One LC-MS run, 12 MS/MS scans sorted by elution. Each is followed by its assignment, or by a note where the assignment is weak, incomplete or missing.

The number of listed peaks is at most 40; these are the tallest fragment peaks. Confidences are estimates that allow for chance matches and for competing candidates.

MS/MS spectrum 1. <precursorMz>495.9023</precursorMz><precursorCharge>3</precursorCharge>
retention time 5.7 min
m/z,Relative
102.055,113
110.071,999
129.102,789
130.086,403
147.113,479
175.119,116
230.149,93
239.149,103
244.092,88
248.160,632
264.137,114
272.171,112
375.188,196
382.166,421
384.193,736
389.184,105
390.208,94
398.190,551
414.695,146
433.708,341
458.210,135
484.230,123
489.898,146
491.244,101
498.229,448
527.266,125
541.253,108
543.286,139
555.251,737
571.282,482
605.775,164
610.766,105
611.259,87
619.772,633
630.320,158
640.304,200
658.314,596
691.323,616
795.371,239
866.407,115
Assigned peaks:
147.113,y1
248.160,y2
491.244,y4
691.323,y6
414.695,y7^2
458.210,y8^2
571.282,b5
658.314,b6
795.371,b7
398.190,b7^2
866.407,b8
433.708,b8^2
498.229,b9^2
555.251,b10^2
619.772,b11^2
129.102,y1-18
130.086,y1-17
230.149,y2-18
239.149,b2-17
640.304,b6-18
389.184,b7-18^2
610.766,b11-18^2
611.259,b11-17^2
543.286,a5
630.320,a6
489.898,parent-18^3
244.092,int(EN)
102.055,E immonium
110.071,H immonium
Best match: VREGESHAENETK - almost certain
Mods: none
Theoretical neutral mass: 1484.6855 Da
Precursor mass error: -0.3 ppm
Neutral mass: 1484.685 Da

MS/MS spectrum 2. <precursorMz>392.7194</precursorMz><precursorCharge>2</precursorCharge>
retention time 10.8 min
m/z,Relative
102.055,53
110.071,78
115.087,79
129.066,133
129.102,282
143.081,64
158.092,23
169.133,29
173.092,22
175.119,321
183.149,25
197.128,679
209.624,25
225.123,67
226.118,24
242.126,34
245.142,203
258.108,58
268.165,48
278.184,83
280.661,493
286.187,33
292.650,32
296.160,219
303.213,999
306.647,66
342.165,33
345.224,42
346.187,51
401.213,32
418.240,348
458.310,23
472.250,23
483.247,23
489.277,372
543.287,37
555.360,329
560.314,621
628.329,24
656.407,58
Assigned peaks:
303.213,y2
418.240,y3
489.277,y4
245.142,y4^2
560.314,y5
280.661,y5^2
225.123,b2
296.160,b3
129.102,y1-18
286.187,y2-17
401.213,y3-17
472.250,y4-17
543.287,y5-17
197.128,a2
268.165,a3
115.087,int(AA-28)
143.081,int(AA)
258.108,int(AAD)
Best match: (-17.03)-QIAADRK - more likely than not
Neutral mass: 783.424 Da

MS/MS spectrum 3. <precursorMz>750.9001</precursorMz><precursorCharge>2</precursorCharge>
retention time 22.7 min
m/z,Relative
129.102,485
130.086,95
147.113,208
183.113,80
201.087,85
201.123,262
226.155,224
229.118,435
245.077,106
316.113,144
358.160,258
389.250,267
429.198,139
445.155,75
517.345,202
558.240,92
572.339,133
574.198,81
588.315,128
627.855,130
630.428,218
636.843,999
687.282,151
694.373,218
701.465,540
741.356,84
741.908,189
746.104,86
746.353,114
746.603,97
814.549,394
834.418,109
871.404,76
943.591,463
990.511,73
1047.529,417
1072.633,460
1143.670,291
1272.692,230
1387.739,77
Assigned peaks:
147.113,y1
834.418,y8
990.511,y10
1047.529,y11
588.315,y12^2
636.843,y13^2
229.118,b2
129.102,y1-18
130.086,y1-17
201.123,a2
Best match: EVPKGGVTEISAADK - highly likely
Mods: none
Theoretical neutral mass: 1499.7831 Da
Precursor mass error: +1.7 ppm
Neutral mass: 1499.786 Da

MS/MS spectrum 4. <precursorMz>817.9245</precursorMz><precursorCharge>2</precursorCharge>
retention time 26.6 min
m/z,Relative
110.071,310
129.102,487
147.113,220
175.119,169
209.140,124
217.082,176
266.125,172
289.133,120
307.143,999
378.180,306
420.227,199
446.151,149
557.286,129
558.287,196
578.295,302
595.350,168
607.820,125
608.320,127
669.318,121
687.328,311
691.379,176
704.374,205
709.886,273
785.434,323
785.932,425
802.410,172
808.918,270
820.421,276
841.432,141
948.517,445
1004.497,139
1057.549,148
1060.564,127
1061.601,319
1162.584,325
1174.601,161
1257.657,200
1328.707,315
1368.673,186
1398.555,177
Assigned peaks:
147.113,y1
307.143,y2
378.180,y3
578.295,y5
691.379,y6
820.421,y7
948.517,y8
1061.601,y9
595.350,y10^2
709.886,y12^2
217.082,b2
446.151,b4
687.328,b6
1057.549,b9
1257.657,b11
1328.707,b12
129.102,y1-18
289.133,y2-18
802.410,y7-18
669.318,b6-18
808.918,parent-18^2
Best match: SENDKLKEISLAC(+57.02)K - almost certain
Mods: carbamidomethylation on C13
Theoretical neutral mass: 1633.8345 Da
Precursor mass error: -0.0 ppm
Neutral mass: 1633.834 Da

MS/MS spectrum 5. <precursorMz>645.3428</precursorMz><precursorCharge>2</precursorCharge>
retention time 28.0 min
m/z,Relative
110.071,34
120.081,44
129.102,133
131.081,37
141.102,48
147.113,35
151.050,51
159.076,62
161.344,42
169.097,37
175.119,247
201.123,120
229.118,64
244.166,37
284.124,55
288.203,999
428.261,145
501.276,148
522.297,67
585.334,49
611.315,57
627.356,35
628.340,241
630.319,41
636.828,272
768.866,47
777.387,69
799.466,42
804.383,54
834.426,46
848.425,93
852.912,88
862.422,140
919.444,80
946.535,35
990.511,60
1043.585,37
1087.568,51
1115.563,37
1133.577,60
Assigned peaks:
175.119,y1
428.261,y4
628.340,y6
1133.577,y10
862.422,b7
919.444,b8
1115.563,b10
611.315,y6-17
834.426,a7
1087.568,a10
636.828,parent-17^2
284.124,int(EGP)
120.081,F immonium
Best match: RFQMVAEGPVR - almost certain
Mods: none
Theoretical neutral mass: 1288.6710 Da
Precursor mass error: +0.0 ppm
Neutral mass: 1288.671 Da

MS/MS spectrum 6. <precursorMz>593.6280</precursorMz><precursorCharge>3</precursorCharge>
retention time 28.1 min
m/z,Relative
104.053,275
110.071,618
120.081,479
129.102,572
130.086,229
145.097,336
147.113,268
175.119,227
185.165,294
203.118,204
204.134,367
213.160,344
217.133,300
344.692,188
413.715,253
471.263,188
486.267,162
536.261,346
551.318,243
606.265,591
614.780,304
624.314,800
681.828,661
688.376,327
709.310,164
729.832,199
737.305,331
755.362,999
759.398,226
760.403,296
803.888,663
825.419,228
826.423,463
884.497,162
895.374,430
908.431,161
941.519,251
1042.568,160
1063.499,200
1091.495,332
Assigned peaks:
147.113,y1
204.134,y2
551.318,y5
688.376,y6
344.692,y6^2
884.497,y8
941.519,y9
471.263,y9^2
1042.568,y10
606.265,b5
737.305,b6
895.374,b8
1091.495,b10
614.780,b11^2
129.102,y1-18
130.086,y1-17
729.832,b13-18^2
709.310,a6
1063.499,a10
104.053,M immonium
110.071,H immonium
120.081,F immonium
Best match: RTC(+57.02)STMTGPVHFTVGK - almost certain
Mods: carbamidomethylation on C3
Theoretical neutral mass: 1777.8604 Da
Precursor mass error: +1.0 ppm
Neutral mass: 1777.862 Da

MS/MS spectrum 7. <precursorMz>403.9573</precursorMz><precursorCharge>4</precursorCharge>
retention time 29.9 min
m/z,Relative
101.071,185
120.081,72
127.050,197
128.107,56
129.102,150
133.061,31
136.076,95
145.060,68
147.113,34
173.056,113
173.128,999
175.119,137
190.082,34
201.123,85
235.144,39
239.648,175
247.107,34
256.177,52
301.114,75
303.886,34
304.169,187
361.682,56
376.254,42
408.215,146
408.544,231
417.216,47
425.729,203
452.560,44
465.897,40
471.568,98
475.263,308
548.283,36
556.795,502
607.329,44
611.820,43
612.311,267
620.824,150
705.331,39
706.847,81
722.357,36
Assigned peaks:
175.119,y1
239.648,y3^2
607.329,y4
304.169,y4^2
722.357,y5
361.682,y5^2
425.729,y6^2
475.263,y7^2
556.795,y8^2
620.824,y9^2
452.560,y10^3
706.847,y11^2
471.568,y11^3
201.123,b2
705.331,y5-17
417.216,y6-17^2
548.283,y8-17^2
611.820,y9-18^2
612.311,y9-17^2
173.128,a2
145.060,int(GD-28)
173.056,int(GD)
301.114,int(GDQ)
101.071,Q immonium
120.081,F immonium
136.076,Y immonium
Best match: SLGDQYVKDEFRR - almost certain
Mods: none
Theoretical neutral mass: 1611.8005 Da
Precursor mass error: -0.3 ppm
Neutral mass: 1611.800 Da

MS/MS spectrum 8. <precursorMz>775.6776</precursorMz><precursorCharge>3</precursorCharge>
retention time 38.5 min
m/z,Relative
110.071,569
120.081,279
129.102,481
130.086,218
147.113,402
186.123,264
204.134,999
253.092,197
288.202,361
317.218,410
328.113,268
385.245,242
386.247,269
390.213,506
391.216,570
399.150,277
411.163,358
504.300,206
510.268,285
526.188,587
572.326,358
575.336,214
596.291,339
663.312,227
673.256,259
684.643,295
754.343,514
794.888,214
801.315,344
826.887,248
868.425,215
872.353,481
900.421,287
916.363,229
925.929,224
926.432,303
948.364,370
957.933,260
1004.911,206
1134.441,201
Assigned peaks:
147.113,y1
204.134,y2
317.218,y3
510.268,y9^2
596.291,y11^2
826.887,y16^2
900.421,y17^2
957.933,y18^2
684.643,y19^3
411.163,b4
526.188,b5
673.256,b6
801.315,b8
872.353,b9
1134.441,b11
948.364,b18^2
1004.911,b19^2
129.102,y1-18
130.086,y1-17
186.123,y2-18
754.343,y14-17^2
794.888,y16-64^2
868.425,y17-64^2
253.092,int(HD)
110.071,H immonium
120.081,F immonium
Best match: SGEHDFGAAFDGDGDRNM(+15.99)ILGK - almost certain
Mods: oxidation on M18
Theoretical neutral mass: 2324.0128 Da
Precursor mass error: -0.8 ppm
Neutral mass: 2324.011 Da

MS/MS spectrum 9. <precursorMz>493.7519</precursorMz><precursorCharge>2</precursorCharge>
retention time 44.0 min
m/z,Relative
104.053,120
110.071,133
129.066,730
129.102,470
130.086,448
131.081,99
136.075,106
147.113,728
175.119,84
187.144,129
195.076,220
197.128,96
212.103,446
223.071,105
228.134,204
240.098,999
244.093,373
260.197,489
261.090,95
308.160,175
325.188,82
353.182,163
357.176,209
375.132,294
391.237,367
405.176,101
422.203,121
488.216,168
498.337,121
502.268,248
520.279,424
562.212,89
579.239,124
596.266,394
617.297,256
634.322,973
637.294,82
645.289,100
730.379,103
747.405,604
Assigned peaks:
147.113,y1
260.197,y2
391.237,y3
520.279,y4
634.322,y5
747.405,y6
240.098,b2
353.182,b3
596.266,b5
129.102,y1-18
130.086,y1-17
502.268,y4-18
617.297,y5-17
730.379,y6-17
223.071,b2-17
579.239,b5-17
212.103,a2
325.188,a3
228.134,int(LN)
244.093,int(NE)
261.090,int(EM)
357.176,int(LNE)
375.132,int(NEM)
488.216,int(LNEM)
104.053,M immonium
Best match: (-17.03)-QQLNEMLK - almost certain
Mods: cyclisation to pyroglutamate on the N-terminus
Theoretical neutral mass: 985.4903 Da
Precursor mass error: -1.0 ppm
Neutral mass: 985.489 Da

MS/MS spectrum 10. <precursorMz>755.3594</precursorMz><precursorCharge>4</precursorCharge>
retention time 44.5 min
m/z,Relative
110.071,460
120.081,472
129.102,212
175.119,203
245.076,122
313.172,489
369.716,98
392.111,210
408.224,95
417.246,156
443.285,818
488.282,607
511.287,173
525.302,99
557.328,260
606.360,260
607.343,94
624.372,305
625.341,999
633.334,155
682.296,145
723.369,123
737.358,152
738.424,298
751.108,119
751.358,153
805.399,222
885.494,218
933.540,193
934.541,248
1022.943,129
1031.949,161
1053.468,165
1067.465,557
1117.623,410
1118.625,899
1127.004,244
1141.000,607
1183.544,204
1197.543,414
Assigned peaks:
175.119,y1
417.246,y3
488.282,y4
625.341,y5
313.172,y5^2
738.424,y6
369.716,y6^2
885.494,y7
1031.949,b18^2
1067.465,b19^2
1141.000,b20^2
1197.543,b21^2
1022.943,b18-18^2
751.108,parent-17^4
110.071,H immonium
120.081,F immonium
751.358,parent-17^4 M+1
Best match: SSSMELHREENRESGMTTAFIHALER - highly likely
Mods: none
Theoretical neutral mass: 3017.4084 Da
Precursor mass error: +0.0 ppm
Neutral mass: 3017.408 Da

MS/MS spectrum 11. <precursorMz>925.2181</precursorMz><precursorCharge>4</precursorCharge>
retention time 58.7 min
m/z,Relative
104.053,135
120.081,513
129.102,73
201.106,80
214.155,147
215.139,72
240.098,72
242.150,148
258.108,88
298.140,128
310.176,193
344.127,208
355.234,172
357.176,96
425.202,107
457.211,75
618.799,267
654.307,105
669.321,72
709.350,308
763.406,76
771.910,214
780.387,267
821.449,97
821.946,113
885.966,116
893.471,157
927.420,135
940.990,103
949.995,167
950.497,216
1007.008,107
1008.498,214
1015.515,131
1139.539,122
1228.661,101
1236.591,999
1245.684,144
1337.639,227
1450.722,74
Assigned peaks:
310.176,y2
425.202,y3
709.350,y6
780.387,y7
893.471,y8
1008.498,y9
1139.539,y10
1236.591,y11
618.799,y11^2
1337.639,y12
669.321,y12^2
1450.722,y13
242.150,b2
355.234,b3
1245.684,b11
771.910,b14^2
821.449,b15^2
885.966,b16^2
949.995,b17^2
1015.515,b18^2
129.102,y1-18
1228.661,b11-17
940.990,b17-18^2
1007.008,b18-17^2
214.155,a2
215.139,int(LT)
240.098,int(EQ-18)
258.108,int(EQ)
298.140,int(PAE)
344.127,int(PMD)
357.176,int(VEQ)
457.211,int(PMDL)
654.307,int(PAEVEQ)
104.053,M immonium
120.081,F immonium
821.946,b15^2 M+1
950.497,b17^2 M+1
Best match: QLLLTQADKFSPAEVEQMFALTPMDLAGNIDYK - almost certain
Mods: none
Theoretical neutral mass: 3696.8419 Da
Precursor mass error: +0.4 ppm
Neutral mass: 3696.843 Da

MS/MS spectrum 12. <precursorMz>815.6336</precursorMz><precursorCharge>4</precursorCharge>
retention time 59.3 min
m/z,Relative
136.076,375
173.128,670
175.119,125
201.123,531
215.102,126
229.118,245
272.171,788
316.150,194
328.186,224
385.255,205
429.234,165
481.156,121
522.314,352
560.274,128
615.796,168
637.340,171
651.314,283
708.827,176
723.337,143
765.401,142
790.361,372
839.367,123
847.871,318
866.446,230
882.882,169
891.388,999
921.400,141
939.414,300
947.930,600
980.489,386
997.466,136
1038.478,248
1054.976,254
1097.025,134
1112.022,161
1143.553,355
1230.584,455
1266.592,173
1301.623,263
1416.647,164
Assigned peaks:
175.119,y1
272.171,y2
385.255,y3
522.314,y4
637.340,y5
765.401,y6
866.446,y7
980.489,y8
1143.553,y9
1230.584,y10
615.796,y10^2
1301.623,y11
651.314,y11^2
1416.647,y12
708.827,y12^2
790.361,y13^2
847.871,y14^2
891.388,y15^2
947.930,y16^2
997.466,y17^2
1054.976,y18^2
201.123,b2
429.234,b4
560.274,b5
723.337,b6
939.414,b8
1038.478,b9
1266.592,b11
839.367,y14-17^2
882.882,y15-17^2
921.400,b8-18
173.128,a2
215.102,int(DV)
229.118,int(ID)
316.150,int(SEV)
328.186,int(VLD)
481.156,int(SDYD)
136.076,Y immonium
Best match: SLIDMYSEVLDVLSDYDASYNTQDHLPR - almost certain
Mods: none
Theoretical neutral mass: 3258.5027 Da
Precursor mass error: +0.8 ppm
Neutral mass: 3258.505 Da

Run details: Sampled organism(s): Homo sapiens. enzyme=trypsin. Acquired on Q Exactive with HCD.